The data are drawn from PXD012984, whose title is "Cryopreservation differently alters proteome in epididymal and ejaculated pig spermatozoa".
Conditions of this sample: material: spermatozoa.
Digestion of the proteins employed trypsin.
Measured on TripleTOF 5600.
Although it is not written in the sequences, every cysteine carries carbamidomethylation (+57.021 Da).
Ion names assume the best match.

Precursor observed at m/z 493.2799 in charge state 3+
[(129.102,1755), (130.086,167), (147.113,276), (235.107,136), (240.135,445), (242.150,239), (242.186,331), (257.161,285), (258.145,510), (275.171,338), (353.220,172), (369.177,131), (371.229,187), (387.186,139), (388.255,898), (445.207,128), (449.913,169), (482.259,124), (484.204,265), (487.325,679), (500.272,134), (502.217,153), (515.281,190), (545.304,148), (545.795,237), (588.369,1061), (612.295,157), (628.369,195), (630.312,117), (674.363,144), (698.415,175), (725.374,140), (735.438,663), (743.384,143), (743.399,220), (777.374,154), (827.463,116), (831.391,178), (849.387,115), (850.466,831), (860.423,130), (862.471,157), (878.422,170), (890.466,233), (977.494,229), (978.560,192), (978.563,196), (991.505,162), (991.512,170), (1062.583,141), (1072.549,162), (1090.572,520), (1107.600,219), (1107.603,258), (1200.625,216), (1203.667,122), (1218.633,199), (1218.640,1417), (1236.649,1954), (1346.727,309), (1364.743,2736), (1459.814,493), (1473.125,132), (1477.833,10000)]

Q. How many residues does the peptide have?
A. The peptide is 12 residues long.

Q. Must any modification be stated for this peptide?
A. None to report.

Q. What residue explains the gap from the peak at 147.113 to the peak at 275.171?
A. The separation is 128.058, consistent with glutamine (Q) at residue mass 128.059.

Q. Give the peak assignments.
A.
m/z 147.113: y1 +K
m/z 275.171: y2 +Q
m/z 388.255: y3 +L
m/z 487.325: y4 +V
m/z 588.369: y5 +T
m/z 735.438: y6 +F
m/z 850.466: y7 +D
m/z 978.563: y8 +K
m/z 1107.603: y9 +E
m/z 1236.649: y10 +E
m/z 1364.743: y11 +K
m/z 242.186: b2 +IK
m/z 371.229: b3 +E
m/z 500.272: b4 +E
m/z 628.369: b5 +K
m/z 743.399: b6 +D
m/z 890.466: b7 +F
m/z 991.512: b8 +T
m/z 1090.572: b9 +V
m/z 545.795: b9(2+)
m/z 1203.667: b10 +L
m/z 129.102: y1-H2O
m/z 130.086: y1-NH3
m/z 257.161: y2-H2O
m/z 258.145: y2-NH3
m/z 545.304: y9-H2O(2+)
m/z 1218.633: y10-H2O
m/z 1346.727: y11-H2O
m/z 674.363: y11-NH3(2+)
m/z 353.220: b3-H2O
m/z 482.259: b4-H2O
m/z 725.374: b6-H2O
m/z 862.471: a7
m/z 1062.583: a9
m/z 1477.833: prec
m/z 242.150: internal LQ
m/z 369.177: internal KEE-H2O
m/z 387.186: internal KEE
m/z 502.217: internal EEKD
m/z 515.281: internal KEEK

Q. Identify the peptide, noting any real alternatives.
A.
* IKEEKDFTVLQK, confident, 99%

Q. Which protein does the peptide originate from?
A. Outer dense fiber protein 2 (ODF2, A0A5G2QQD3), residues 181 to 192 (shared; other genes: 7).

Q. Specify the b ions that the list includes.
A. b2, b3, b4, b5, b6, b7, b8, b9 and b10.

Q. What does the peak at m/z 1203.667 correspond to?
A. The m/z 1203.667 peak is b10, meaning the first 10 residues (IKEEKDFTVL), charge 1+.

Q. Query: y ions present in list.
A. y1, y2, y3, y4, y5, y6, y7, y8, y9, y10 and y11.